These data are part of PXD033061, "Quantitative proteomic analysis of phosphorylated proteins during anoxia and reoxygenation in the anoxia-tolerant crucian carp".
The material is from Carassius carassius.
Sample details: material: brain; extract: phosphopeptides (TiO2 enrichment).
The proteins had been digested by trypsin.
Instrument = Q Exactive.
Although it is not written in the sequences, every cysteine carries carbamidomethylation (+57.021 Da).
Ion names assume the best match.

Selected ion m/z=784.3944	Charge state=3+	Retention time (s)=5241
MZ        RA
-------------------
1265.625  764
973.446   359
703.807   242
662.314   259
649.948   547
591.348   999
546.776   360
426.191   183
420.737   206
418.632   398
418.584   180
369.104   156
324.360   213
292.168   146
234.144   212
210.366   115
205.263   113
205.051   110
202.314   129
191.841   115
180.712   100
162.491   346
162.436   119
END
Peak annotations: 234.14 -> y2, 591.35 -> y5, 973.45 -> b8, 1265.63 -> y11
Putative peptide: KLGEMWNNLSDSEKQPFLSK (prob. 60%)